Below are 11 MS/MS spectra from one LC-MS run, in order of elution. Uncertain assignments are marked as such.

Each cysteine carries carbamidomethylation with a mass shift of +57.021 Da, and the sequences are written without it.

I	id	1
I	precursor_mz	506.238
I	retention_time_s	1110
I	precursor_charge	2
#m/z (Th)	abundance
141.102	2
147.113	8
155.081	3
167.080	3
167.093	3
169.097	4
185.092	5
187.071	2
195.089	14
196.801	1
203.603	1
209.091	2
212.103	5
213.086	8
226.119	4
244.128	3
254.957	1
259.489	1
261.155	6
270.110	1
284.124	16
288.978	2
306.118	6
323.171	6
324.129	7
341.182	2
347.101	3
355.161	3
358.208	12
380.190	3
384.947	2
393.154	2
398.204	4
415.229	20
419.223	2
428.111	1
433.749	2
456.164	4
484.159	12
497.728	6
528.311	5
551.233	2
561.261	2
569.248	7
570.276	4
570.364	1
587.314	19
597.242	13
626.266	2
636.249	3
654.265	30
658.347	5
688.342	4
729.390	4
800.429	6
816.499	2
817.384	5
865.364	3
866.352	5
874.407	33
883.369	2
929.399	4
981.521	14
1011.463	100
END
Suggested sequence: HGECIGPNK
Match confidence: 99%
Also possible: nothing close
Mods: only the fixed ones
Explained peaks: y1 (147.113), internal GP (155.081), a2 (167.093), internal GE (187.071), b2 (195.089), internal PN (212.103), y2-NH3 (244.128), y2 (261.155), b3-H2O (306.118), b3 (324.129), y3-NH3 (341.182), internal GEC (347.101), y3 (358.208), y4-NH3 (398.204), y4 (415.229), a4 (456.164), b4 (484.159), precursor-NH3^2+ (497.728), y5 (528.311), a5 (569.248), b5 (597.242), a6 (626.266), b6-H2O (636.249), b6 (654.265), y6 (688.342), y7 (817.384), b8 (865.364), y8 (874.407), precursor (1011.463)

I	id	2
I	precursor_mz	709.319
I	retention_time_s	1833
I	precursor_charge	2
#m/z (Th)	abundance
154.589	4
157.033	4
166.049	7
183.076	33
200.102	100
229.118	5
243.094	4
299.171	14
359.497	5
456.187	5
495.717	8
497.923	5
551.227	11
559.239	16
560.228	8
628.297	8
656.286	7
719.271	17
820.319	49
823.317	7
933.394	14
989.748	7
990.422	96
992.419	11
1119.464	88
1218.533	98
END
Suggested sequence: AQVEGLTCSHCR
Match confidence: 90%
Also possible: nothing close
Mods: only the fixed ones
Explained peaks: b2-NH3 (183.076), b2 (200.102), internal VE (229.118), b3 (299.171), y8^2+ (495.717), y9-H2O^2+ (551.227), y4 (559.239), y5 (719.271), y6 (820.319), y7 (933.394), y8 (990.422), y9 (1119.464), y10 (1218.533)

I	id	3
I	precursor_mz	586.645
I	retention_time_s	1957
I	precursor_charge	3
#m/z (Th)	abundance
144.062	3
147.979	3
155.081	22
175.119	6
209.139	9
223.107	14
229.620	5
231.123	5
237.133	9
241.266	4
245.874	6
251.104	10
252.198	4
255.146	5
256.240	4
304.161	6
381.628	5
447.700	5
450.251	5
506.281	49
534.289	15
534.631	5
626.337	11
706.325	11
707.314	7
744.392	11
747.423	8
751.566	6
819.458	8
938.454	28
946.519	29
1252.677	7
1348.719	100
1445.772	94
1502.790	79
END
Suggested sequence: GTPGPPPAHGAALQPHPR
Match confidence: 90%
Also possible: nothing close
Mods: none
Explained peaks: internal PG (155.081), y1 (175.119), y2-NH3 (255.146), y4 (506.281), y12^2+ (626.337), y6 (747.423), y9 (946.519), y13 (1348.719), y14 (1445.772), y15 (1502.790)

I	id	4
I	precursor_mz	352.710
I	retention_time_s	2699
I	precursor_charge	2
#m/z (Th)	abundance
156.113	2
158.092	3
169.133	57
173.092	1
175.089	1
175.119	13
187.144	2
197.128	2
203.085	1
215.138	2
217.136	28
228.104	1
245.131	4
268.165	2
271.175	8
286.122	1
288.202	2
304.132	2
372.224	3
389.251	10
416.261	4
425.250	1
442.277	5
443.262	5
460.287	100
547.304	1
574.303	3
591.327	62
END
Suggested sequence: LMGAGKK
Match confidence: 75%
Also possible: nothing close
Explained peaks: a2 (217.136), b2 (245.131), y5-NH3 (443.262), y5 (460.287), y6-NH3 (574.303), y6 (591.327)

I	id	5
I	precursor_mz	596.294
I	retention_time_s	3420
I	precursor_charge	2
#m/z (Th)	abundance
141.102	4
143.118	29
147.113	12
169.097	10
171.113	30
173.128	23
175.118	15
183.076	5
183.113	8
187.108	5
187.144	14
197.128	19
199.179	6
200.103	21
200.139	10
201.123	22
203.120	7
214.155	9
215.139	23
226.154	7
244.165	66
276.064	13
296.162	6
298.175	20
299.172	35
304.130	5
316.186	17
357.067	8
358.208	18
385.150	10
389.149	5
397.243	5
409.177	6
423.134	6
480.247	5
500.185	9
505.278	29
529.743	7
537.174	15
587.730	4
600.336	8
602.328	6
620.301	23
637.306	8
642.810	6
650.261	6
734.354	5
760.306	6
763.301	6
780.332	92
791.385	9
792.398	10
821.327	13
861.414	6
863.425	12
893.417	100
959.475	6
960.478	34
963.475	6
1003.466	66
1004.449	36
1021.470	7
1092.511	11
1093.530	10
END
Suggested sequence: VAQLCDFNPK
Match confidence: 99%
Also possible: nothing close
Mods: only the fixed ones
Explained peaks: a2 (143.118), y1 (147.113), b2 (171.113), internal AQ (200.103), y2-H2O (226.154), y2 (244.165), internal CD (276.064), b3 (299.172), y3 (358.208), internal LCD (389.149), internal CDF (423.134), y4 (505.278), internal CDFN (537.174), y5 (620.301), y6-NH3 (763.301), y6 (780.332), y7 (893.417), y8-H2O (1003.466), y8-NH3 (1004.449), y8 (1021.470), y9 (1092.511)

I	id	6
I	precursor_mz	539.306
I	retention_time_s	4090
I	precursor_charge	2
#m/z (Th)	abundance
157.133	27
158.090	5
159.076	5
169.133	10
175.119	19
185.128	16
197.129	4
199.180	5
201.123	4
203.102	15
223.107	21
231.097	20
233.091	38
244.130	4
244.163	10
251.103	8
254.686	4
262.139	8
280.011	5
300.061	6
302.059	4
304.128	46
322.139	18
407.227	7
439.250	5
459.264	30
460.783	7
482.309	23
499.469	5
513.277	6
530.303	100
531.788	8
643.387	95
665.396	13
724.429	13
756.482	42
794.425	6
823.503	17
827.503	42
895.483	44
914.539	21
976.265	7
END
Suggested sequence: YSALLAGNLR
Match confidence: 99%
Also possible: nothing close
Mods: none
Explained peaks: internal AL-CO (157.133), y1-NH3 (158.090), internal SA (159.076), y1 (175.119), internal AL (185.128), a2 (223.107), b2-H2O (233.091), b2 (251.103), b3-H2O (304.128), b3 (322.139), y4 (459.264), y5-NH3 (513.277), y5 (530.303), y6 (643.387), y8 (827.503), y9 (914.539)

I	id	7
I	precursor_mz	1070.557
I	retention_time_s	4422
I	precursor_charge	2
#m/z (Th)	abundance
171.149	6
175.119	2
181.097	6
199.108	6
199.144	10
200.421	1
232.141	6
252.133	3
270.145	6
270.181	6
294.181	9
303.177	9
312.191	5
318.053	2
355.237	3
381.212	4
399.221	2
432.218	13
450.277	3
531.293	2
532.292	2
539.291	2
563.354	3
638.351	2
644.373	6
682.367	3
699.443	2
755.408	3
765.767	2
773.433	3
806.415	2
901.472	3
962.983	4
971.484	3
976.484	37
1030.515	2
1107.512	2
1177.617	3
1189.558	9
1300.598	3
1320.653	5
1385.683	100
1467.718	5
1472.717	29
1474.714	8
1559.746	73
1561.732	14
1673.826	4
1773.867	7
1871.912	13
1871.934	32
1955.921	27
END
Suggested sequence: VVAPTISSPVCQEQLVEAGR
Match confidence: 99%
Also possible: nothing close
Mods: only the fixed ones
Explained peaks: a2 (171.149), y1 (175.119), internal PT-H2O (181.097), internal PT (199.108), b2 (199.144), y2 (232.141), internal APT-H2O (252.133), internal APT (270.145), b3 (270.181), internal PTI-H2O (294.181), y3 (303.177), internal PTI (312.191), internal PTIS (399.221), y4 (432.218), b5-H2O (450.277), y5 (531.293), b6-H2O (563.354), y6 (644.373), y7-NH3 (755.408), y8 (901.472), y18-NH3^2+ (962.983), y18^2+ (971.484), y10 (1189.558), y12 (1385.683), y13 (1472.717), y14 (1559.746), y16 (1773.867)

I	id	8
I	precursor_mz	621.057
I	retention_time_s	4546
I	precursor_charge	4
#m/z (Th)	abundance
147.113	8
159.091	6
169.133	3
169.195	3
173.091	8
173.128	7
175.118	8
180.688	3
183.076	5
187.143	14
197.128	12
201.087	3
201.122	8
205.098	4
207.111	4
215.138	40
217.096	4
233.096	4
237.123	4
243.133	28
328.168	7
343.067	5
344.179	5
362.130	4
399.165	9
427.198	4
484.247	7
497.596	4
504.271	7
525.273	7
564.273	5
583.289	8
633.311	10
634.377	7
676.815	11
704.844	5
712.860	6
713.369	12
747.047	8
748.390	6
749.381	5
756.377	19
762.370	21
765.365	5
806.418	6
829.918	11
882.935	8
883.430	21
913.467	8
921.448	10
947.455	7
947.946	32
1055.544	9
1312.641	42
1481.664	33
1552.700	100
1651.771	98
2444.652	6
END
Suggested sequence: LEMTLEIVAESEHEERPAGQGR
Match confidence: 90%
Also possible: nothing close
Mods: none
Explained peaks: internal AE-CO (173.091), y1 (175.118), internal AE-H2O (183.076), internal AE (201.087), internal MT-CO (205.098), a2 (215.138), internal MT (233.096), b2 (243.133), internal TLE (344.179), y12^2+ (676.815), y16^2+ (882.935), y17^2+ (947.455), y13 (1481.664), y14 (1552.700), y15 (1651.771)

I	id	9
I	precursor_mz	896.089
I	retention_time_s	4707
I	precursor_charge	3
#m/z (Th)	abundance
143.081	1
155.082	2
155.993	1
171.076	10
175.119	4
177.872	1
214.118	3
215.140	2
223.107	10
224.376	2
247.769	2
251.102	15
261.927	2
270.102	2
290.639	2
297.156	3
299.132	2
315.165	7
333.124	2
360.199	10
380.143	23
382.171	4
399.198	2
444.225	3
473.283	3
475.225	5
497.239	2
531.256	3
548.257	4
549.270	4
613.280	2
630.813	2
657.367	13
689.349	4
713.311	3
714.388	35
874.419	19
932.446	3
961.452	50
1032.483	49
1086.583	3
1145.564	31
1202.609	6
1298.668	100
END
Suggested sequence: GGVTFSGSSSVCATSGVLASCGPSLGGAR
Match confidence: 90%
Also possible: nothing close
Mods: only the fixed ones
Explained peaks: internal GP (155.082), y1 (175.119), b3 (214.118), b4-H2O (297.156), b4 (315.165), internal CAT (333.124), y4 (360.199), b5-H2O (444.225), y5 (473.283), b6-H2O (531.256), b6 (549.270), y7 (657.367), y8 (714.388), y9 (874.419), y10 (961.452), y11 (1032.483), y12 (1145.564)

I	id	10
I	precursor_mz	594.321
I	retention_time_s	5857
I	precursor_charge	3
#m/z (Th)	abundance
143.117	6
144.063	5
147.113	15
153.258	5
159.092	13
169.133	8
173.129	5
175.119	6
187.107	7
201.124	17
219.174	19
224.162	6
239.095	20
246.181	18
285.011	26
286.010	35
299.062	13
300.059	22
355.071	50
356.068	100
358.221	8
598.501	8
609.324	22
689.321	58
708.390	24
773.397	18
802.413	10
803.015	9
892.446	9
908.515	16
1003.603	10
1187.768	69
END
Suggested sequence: KNDPYALASLVSFEVK
Match confidence: 90%
Also possible: nothing close
Mods: none
Explained peaks: y1 (147.113), y2 (246.181), y5 (609.324), b6 (689.321), y6 (708.390), b7 (802.413), y8 (908.515)

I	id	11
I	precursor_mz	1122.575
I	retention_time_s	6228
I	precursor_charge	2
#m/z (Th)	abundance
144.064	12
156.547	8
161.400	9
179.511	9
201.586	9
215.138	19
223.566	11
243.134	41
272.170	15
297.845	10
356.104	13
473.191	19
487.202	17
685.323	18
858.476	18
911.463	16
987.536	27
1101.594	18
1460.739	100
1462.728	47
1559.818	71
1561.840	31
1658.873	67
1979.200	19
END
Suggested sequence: IEEDVVVTDSGIELLTCVPR
Match confidence: 90%
Also possible: nothing close
Mods: only the fixed ones
Explained peaks: a2 (215.138), b2 (243.134), y2 (272.170), b4 (487.202), y7 (858.476), y8 (987.536), y13 (1460.739), y14 (1559.818), y15 (1658.873)

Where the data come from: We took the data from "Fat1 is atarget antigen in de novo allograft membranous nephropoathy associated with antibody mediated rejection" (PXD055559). The sample was taken from Homo sapiens. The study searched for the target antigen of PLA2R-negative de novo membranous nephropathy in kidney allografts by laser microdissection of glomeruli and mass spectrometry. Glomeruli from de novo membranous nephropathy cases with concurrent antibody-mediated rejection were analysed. Sample details: material: kidney allograft glomeruli (laser-microdissected, FFPE). The proteins underwent trypsin digestion. The mass spectrometer was Q Exactive.